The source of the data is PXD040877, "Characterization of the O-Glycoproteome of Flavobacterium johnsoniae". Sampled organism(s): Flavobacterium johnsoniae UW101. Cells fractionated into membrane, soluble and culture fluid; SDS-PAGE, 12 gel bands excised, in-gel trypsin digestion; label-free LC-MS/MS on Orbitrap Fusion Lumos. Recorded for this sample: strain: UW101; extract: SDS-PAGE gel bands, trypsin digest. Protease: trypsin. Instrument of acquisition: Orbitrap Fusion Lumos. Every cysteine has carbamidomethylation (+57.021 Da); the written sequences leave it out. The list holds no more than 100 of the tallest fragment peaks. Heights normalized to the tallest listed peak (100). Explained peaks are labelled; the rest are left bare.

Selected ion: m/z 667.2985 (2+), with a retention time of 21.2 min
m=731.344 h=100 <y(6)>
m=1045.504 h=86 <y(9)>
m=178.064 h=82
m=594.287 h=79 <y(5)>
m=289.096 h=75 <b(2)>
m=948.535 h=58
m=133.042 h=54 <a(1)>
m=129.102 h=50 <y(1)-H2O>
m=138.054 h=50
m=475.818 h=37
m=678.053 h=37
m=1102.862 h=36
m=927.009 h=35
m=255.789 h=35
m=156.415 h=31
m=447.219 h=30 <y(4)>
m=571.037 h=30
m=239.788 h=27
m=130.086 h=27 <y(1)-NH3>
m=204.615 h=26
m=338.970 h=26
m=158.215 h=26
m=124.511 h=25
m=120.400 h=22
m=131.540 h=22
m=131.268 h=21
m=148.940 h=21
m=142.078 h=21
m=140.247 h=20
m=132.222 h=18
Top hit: CQSQVHFDNAK [high, 90%]
PTMs: only the fixed ones | Formula: C55H84N18O19S | Monoisotopic mass: 1332.5881 Da | Error: -4.2 ppm | Matched intensity: 41% | Bonds covered: 4 of 10 | Protein match: Ion transport protein (Fjoh_3452, A5FE95) | Taxon: Flavobacterium johnsoniae | Precursor neutral mass: 1332.582 Da | Order not shown by the fragments: C1-Q2, S3-V5, D8-K11